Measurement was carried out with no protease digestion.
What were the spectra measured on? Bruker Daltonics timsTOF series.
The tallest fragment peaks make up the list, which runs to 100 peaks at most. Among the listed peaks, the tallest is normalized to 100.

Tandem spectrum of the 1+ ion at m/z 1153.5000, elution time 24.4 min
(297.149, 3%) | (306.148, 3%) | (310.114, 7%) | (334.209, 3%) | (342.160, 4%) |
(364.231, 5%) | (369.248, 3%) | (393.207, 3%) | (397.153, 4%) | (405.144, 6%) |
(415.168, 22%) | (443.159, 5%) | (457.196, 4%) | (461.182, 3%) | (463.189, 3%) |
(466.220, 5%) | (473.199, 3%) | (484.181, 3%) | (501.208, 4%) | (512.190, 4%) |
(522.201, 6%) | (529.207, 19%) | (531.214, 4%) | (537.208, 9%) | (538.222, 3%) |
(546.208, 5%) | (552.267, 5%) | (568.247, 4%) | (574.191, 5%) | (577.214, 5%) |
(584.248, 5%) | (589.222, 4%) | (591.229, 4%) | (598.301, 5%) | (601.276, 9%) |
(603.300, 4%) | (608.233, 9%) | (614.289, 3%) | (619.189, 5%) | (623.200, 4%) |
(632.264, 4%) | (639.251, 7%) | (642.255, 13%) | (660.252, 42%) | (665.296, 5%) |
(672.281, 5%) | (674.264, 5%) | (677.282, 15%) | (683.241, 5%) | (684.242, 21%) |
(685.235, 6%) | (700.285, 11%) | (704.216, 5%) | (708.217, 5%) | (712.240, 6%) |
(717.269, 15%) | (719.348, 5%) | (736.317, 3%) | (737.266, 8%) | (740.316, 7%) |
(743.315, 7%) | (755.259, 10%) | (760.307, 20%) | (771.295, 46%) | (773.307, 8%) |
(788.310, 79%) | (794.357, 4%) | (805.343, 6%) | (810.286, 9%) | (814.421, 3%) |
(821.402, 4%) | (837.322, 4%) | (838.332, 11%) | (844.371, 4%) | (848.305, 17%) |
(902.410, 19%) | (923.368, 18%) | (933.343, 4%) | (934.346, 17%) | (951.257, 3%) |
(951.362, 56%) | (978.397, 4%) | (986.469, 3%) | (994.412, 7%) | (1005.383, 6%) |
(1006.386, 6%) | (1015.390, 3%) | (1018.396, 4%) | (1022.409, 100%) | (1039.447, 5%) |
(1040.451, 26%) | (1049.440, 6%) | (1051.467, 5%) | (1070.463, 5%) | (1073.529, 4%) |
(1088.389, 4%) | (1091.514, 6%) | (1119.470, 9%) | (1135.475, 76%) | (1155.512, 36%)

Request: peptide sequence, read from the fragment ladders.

The neutral mass calculated from the precursor m/z 1153.5000 and charge 1+ is 1152.493 Da.

The b series is read from the N-terminus and starts from a proton (1.007):
b? 415.168: +414.161 = a stretch that the mass alone does not identify
b? 529.207: +114.039 = N
b? 660.252: +131.045 = M
b? 788.310: +128.058 = Q
b? 951.362: +163.052 = Y
b? 1022.409: +71.047 = A
Interval from the last b ion to the full peptide (MH+ less H2O): 113.08 = L/I

These steps get as far as (414.161 Da)NMQYAL, leaving the gaps open. I and L are not distinguished.

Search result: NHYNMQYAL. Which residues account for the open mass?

414.161: NHY, 414.165 by calculation
The whole peptide comes to 1152.502 Da, against 1152.493 measured.

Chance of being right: 0.99
Marked peaks: y7 902.41; y8 1039.45; b3 415.17; b4 529.21; b5 660.25; b6 788.31; b7 951.36; b8 1022.41; b4-NH3 512.19; b5-H2O 642.26; b6-NH3 771.30; b7-H2O 933.34; b7-NH3 934.35; b8-NH3 1005.38; a5 632.26; a6 760.31; a7 923.37; a8 994.41; precursor-H2O 1135.48; internal YNMQ 537.21; internal HYNM 546.21; b8-NH3 13C 1006.39